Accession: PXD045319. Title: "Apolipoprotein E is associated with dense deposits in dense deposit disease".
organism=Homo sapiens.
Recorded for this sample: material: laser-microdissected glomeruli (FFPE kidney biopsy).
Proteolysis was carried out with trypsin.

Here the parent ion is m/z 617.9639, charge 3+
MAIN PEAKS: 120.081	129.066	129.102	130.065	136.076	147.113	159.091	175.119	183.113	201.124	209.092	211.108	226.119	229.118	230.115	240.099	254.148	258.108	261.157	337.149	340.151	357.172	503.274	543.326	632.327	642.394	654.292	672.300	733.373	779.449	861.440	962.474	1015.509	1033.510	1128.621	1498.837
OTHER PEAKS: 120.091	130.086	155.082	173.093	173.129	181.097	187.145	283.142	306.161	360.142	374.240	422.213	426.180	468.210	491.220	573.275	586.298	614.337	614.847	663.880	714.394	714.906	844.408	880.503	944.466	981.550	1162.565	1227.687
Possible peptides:
* EVEQWFATQTEELNK, high, 99%
Modified residues: none
Elemental formula: C82H122N20O29
Precursor error: +0.7 ppm
Measured neutral mass: 1850.870 Da
Peak labels: imm. F = 120.081, y1-H2O = 129.102, y1-NH3 = 130.086, y1 = 147.113, int. AT-H2O = 155.082, imm. W = 159.091, int. AT = 173.093, a2 = 201.124, b2-H2O = 211.108, b2 = 229.118, int. TQ = 230.115, int. EQ-H2O = 240.099, int. EQ = 258.108, y2 = 261.157, b3-H2O = 340.151, int. TEE = 360.142, y3 = 374.240, y7-H2O++ = 422.213, b4-H2O = 468.210, y4 = 503.274, y5 = 632.327, b5-H2O = 654.292, b5 = 672.300, y6 = 733.373, y7-NH3 = 844.408, y7 = 861.440, y8-H2O = 944.466, y8 = 962.474, y9-H2O = 1015.509, y9 = 1033.510, y10-H2O = 1162.565
Another precursor seems to contribute: EPQATVVFTTHVPTLGR [z=3] - y1 = 175.119, y5 = 543.326, y6 = 642.394, y7 = 779.449, y8 = 880.503, y9 = 981.550, y10 = 1128.621, y11 = 1227.687, y14 = 1498.837